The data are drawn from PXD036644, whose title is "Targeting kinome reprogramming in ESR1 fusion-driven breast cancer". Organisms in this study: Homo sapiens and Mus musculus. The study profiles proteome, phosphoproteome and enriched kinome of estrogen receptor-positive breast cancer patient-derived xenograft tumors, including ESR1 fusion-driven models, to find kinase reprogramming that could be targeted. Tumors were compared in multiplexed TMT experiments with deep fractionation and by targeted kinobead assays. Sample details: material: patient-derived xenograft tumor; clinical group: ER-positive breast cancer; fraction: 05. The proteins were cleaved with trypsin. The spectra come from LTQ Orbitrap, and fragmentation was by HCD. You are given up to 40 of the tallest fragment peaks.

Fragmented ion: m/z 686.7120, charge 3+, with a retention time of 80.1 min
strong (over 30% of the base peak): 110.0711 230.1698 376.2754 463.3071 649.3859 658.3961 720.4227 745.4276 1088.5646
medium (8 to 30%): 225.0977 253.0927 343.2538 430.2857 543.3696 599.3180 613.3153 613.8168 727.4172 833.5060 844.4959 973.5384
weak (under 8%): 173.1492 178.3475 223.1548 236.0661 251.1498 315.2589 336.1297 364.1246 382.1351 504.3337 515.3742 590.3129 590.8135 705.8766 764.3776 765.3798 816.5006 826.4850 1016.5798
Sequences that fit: {"[TMT6plex]-LSIDSVEDHLAWSK[TMT6plex]": "secure, 99%"}
Modified residues: a TMT 6/10/11-plex tag on the N-terminus and a TMT 6/10/11-plex tag on K14
Molecular formula: C87[13C]8H150N20[15N]2O28
Theoretical neutral mass: 2057.1199 Da
Mass error: -2.8 ppm
Specificity: one end was not made by the enzyme
Residues whose order the peaks leave open: none
Ion assignments:
110.0711	imm H
223.1548	y(2)-H2O++
225.0977	int(DH-CO)
230.1698	whole tag
251.1498	int(HL)
253.0927	int(DH)
315.2589	a(1)
343.2538	b(1)
364.1246	int(EDH-H2O)
376.2754	y(1)
382.1351	int(EDH)
430.2857	b(2)
463.3071	y(2)
515.3742	a(3)
543.3696	b(3)
613.3153	b(9)++
613.8168	b(9)++ isotope
649.3859	y(3)
658.3961	b(4)
720.4227	y(4)
727.4172	b(5)-H2O
745.4276	b(5)
816.5006	a(6)
826.4850	b(6)-H2O
833.5060	y(5)
844.4959	b(6)
973.5384	b(7)
1088.5646	b(8)